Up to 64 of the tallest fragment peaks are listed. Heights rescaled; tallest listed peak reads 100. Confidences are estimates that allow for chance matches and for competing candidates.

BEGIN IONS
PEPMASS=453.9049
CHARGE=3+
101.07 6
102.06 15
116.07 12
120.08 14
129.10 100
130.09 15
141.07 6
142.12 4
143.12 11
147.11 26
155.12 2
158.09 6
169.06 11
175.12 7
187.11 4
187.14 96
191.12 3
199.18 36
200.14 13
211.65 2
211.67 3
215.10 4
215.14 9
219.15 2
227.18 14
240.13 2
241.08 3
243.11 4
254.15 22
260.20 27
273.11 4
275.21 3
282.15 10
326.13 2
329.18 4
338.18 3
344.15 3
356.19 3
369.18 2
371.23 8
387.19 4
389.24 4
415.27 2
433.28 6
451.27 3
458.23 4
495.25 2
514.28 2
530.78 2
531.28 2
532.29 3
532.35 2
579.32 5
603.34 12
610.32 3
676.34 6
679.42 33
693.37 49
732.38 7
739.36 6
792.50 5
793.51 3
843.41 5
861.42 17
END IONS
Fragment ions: y1+ +K at 147.11; y2+ +L at 260.20; y3+ +E at 389.24; y4+ +E[+14.0157] at 532.29; y5+ +A at 603.34; y6+ +E at 732.38; y7+ +E at 861.42; y8++ +K at 495.25; y9++ +A at 530.78; y1-H2O+ at 129.10; y1-NH3+ at 130.09; y3-H2O+ at 371.23; y4-H2O+ at 514.28; y7-H2O+ at 843.41; b2-H2O+ at 169.06; b3-H2O+ at 282.15; b6-H2O+ at 610.32; b7-H2O+ at 739.36; a1+ at 102.06; internal-EAE[+14.0157]-H2O at 326.13; internal-AKE at 329.18; internal-EAE[+14.0157] at 344.15; internal-KEE-H2O at 369.18; internal-KEE at 387.19; internal-AKEE at 458.23
Call: EGIAKEEAE[+14.0157]ELK
ID confidence: 0.90
PTMs: methylation on E9; Calculated mass: 1358.6929 Da; Explained intensity: 41%; Bond coverage: 9 of 11; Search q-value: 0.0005; Protein match: Large ribosomal subunit protein bL12 (rplL, P02394); Residues: 99-110; Organism: Bacillus subtilis; Residues the ladder does not order: E1-I3

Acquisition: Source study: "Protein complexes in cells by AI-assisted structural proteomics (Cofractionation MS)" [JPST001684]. Organism of origin: Bacillus subtilis subsp. subtilis str. 168. Sample conditions: strain: 168. The digestion used trypsin. MS used: Q Exactive.